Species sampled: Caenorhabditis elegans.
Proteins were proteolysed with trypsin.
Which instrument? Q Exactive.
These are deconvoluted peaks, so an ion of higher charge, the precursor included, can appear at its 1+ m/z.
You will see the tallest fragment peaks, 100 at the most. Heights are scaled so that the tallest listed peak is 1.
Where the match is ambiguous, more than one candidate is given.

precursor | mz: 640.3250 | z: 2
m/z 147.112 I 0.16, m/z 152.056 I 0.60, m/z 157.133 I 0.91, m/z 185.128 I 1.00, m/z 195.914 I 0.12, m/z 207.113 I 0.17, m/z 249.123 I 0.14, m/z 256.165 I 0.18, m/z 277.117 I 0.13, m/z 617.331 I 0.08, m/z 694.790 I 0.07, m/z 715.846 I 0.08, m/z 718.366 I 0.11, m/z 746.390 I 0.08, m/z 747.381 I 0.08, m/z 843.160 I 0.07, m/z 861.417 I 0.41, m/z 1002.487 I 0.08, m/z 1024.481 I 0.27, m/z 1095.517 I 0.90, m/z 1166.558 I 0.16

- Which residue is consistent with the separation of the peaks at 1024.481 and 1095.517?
  The residue mass of alanine (A) is 71.037, which matches the gap of 71.036.

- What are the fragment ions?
  147.112 (y1 +K), 746.390 (y6), 861.417 (y7 +D), 1024.481 (y8 +Y), 1095.517 (y9 +A), 1166.558 (y10 +A), 185.128 (b2 +LA), 256.165 (b3 +A), 157.133 (a2)

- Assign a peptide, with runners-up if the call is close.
  1. LAAYDDEELLK (prob. 0.99)

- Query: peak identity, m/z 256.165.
  At m/z 256.165 the ion is b3, which denotes the first 3 residues (LAA), charge 1+.

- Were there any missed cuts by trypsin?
  Missed sites: 0.

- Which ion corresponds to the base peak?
  That's b2 at m/z 185.128, in other words the first 2 residues (LA), charge 1+.